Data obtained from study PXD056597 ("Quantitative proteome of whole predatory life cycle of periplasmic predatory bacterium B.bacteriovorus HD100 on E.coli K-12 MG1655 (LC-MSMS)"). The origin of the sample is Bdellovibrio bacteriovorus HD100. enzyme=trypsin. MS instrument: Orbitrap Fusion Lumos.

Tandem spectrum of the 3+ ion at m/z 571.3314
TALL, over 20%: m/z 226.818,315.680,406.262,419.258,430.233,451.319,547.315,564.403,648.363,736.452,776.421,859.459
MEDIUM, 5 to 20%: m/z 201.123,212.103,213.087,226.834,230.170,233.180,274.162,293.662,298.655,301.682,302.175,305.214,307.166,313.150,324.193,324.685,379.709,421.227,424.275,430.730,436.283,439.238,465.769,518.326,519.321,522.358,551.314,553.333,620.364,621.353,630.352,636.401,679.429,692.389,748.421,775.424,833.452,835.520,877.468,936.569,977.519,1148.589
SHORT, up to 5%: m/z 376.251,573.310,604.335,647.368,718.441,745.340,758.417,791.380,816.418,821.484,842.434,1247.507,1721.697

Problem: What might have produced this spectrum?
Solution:
1) [TMTpro]-NQTQTVGDIK[TMTpro], probability 99%

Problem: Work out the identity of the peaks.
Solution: y1 = 451.319, y2 = 564.403, y3 = 679.429, y4 = 736.452, y5 = 835.520, y6 = 936.569, y9++ = 647.368, b1 = 419.258, b2 = 547.315, b3 = 648.363, b4 = 776.421, b5 = 877.468, b8 = 1148.589, y4-H2O = 718.441, b3-H2O = 630.352, b4-H2O = 758.417, b5-H2O = 859.459, a2 = 519.321, a3 = 620.364, internal TV = 201.123, whole tag = 305.214

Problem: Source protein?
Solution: Uncharacterized protein (Bd3879, Q6MGP5), residues 327 to 336.

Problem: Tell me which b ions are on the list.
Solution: b1, b2, b3, b4, b5 and b8.

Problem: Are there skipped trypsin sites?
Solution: None were missed.